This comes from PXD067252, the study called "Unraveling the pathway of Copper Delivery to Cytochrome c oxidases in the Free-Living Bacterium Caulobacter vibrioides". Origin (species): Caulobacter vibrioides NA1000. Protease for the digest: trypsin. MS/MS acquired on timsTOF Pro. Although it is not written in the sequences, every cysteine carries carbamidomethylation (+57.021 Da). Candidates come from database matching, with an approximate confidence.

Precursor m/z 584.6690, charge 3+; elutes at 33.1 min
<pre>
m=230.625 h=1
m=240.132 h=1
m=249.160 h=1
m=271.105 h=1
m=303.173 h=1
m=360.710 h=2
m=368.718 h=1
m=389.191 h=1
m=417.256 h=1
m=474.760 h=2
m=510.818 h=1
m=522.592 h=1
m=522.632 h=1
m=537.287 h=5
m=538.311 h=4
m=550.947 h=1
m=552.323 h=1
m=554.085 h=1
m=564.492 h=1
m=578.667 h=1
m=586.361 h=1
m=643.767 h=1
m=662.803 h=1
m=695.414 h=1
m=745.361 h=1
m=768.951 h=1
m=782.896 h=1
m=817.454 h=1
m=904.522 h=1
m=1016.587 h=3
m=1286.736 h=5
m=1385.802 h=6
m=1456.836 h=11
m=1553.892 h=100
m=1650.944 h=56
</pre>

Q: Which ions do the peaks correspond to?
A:
y15	1553.892
y16	1650.944
y14	1456.836
y13	1385.802
y12	1286.736
int(PAVNR)	538.311
y10	1016.587
y3	303.173
parent-H2O³⁺	578.667
y16-NH3²⁺	817.454

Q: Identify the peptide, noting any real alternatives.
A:
- TPPAVNRPVVALYAGAR (99%)

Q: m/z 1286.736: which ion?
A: m/z 1286.736 is assigned as y12, that is, the last 12 residues (NRPVVALYAGAR), charge 1+.

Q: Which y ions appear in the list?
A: y3, y10, y12, y13, y14, y15 and y16.

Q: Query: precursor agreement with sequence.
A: Since the calculated m/z is 584.6687, the error works out to +0.5 ppm.

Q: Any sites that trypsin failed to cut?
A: None were missed.